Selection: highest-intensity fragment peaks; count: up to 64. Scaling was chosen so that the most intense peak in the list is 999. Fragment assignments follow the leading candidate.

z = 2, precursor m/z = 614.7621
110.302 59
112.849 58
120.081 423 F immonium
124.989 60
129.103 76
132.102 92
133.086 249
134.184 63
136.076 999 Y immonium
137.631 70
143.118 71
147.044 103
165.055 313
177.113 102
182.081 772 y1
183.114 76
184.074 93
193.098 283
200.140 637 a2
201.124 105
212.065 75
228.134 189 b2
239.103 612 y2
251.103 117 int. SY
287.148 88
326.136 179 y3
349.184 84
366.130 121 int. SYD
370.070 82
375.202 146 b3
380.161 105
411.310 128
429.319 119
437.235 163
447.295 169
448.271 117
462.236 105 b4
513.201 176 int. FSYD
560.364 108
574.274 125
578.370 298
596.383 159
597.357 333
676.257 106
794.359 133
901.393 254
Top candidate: NIFSYDYSGY (prob. 0.99)
Mods: none
Formula: C58H73N11O19
Bond coverage: 6 of 9
Precursor neutral mass: 1227.510 Da
Residues the ladder does not order: N1-I2, Y5-Y7

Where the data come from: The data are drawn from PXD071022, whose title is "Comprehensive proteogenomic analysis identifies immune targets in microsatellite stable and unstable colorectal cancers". Species sampled: Homo sapiens. Experimental condition: material: primary tumor tissue (colon); clinical group: colorectal adenocarcinoma; extract: HLA class I peptides (W6/32 immunoprecipitation). The spectra come from peptides that were not subjected to protease digestion. Instrument | Orbitrap Ascend.